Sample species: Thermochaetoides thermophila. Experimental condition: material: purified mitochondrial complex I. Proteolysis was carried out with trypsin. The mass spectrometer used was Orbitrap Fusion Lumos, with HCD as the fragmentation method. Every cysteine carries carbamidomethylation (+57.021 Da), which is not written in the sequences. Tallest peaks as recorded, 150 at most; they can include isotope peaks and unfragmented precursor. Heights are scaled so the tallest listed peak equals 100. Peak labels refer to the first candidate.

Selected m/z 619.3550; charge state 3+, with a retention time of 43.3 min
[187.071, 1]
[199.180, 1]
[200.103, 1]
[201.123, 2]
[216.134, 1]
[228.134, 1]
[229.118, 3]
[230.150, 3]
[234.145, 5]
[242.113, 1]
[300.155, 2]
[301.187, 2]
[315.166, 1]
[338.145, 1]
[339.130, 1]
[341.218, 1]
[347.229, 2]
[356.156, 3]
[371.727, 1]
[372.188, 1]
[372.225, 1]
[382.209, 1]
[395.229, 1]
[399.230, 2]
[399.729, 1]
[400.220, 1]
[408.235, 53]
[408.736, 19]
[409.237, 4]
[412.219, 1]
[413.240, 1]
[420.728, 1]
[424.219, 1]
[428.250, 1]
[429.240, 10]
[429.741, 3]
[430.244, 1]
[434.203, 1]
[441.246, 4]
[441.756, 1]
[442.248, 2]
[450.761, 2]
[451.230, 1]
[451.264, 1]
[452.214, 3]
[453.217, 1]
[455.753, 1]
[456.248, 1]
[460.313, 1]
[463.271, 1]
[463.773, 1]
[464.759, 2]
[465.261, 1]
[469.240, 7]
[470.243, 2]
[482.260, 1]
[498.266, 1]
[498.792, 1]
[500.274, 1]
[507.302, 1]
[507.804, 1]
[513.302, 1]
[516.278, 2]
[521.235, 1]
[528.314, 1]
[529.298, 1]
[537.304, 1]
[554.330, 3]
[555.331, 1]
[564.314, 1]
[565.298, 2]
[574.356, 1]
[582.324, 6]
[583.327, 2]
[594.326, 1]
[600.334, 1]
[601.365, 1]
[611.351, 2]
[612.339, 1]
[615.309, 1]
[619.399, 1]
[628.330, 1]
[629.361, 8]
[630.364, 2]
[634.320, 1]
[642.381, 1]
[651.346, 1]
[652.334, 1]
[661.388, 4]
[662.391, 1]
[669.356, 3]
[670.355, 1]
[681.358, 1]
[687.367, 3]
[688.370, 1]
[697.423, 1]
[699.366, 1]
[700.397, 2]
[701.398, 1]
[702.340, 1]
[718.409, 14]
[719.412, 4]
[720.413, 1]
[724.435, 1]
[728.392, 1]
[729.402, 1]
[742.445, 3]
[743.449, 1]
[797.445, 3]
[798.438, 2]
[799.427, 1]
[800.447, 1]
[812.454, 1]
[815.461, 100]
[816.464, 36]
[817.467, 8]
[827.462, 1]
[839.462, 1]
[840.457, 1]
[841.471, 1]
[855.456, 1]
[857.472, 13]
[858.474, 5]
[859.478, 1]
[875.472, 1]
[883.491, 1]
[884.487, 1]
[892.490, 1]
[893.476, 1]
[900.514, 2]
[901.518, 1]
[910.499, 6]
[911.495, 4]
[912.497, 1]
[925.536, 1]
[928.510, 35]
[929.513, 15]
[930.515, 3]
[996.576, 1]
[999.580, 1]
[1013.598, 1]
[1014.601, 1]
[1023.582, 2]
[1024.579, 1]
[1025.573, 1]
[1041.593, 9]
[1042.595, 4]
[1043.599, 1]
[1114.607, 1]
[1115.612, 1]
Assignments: 234.145 y2 +SK, 347.229 y3 +L, 460.313 y4 +L, 574.356 y5 +N, 661.388 y6 +S, 718.409 y7 +G, 815.461 y8 +P, 408.235 y8^2, 999.580 y10 +AL, 1114.607 y11 +D, 230.150 b2 +TK, 301.187 b3 +A, 516.278 b5 +QS, 629.361 b6 +I, 742.445 b7 +I, 371.727 b7^2, 857.472 b8 +D, 928.510 b9 +A, 464.759 b9^2, 1041.593 b10 +L, 216.134 y2-18, 700.397 y7-18, 797.445 y8-18, 798.438 y8-17, 399.230 y8-18^2, 412.219 b4-17, 498.266 b5-18, 611.351 b6-18, 612.339 b6-17, 724.435 b7-18, 839.462 b8-18, 420.728 b8-17^2, 910.499 b9-18, 455.753 b9-18^2, 456.248 b9-17^2, 1023.582 b10-18, 601.365 a6, 900.514 a9, 1013.598 a10, 187.071 internal DA, 200.103 internal AQ, 201.123 internal SI, 228.134 internal NL, 229.118 internal ID, 242.113 internal PGS, 300.155 internal IDA, 315.166 internal SNL, 341.218 internal NLL, 356.156 internal PGSN, 372.188 internal GSNL, 400.220 internal AQSI, 413.240 internal IIDA, 428.250 internal SNLL, 469.240 internal PGSNL, 582.324 internal PGSNLL, 372.225 b7^2 iso1, 399.729 y8-18^2 iso1, 408.736 y8^2 iso1, 409.237 y8^2 iso2, 465.261 b9^2 iso1, 470.243 internal PGSNL iso1, 583.327 internal PGSNLL iso1, 630.364 b6 iso1, 662.391 y6 iso1, 701.398 y7-18 iso1, 719.412 y7 iso1, 720.413 y7 iso2, 743.449 b7 iso1, 816.464 y8 iso1, 817.467 y8 iso2, 840.457 b8-18 iso1, 858.474 b8 iso1, 859.478 b8 iso2, 901.518 a9 iso1, 911.495 b9-18 iso1, 912.497 b9-18 iso2, 929.513 b9 iso1, 930.515 b9 iso2, 1014.601 a10 iso1, 1024.579 b10-18 iso1, 1042.595 b10 iso1, 1043.599 b10 iso2, 1115.612 y11 iso1
Candidate sequences:
  TKAQSIIDALPGSNLLSK (near certain)
Elemental formula: C81H142N22O27 | Monoisotopic mass: 1855.0415 Da | Precursor error: +0.9 ppm | Explained intensity: 85% | Backbone bonds with an ion: 14 of 17 | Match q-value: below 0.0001 | Taxon: Chaetomium thermophilum | Residues the ladder does not order: T1-K2, Q4-S5, S17-K18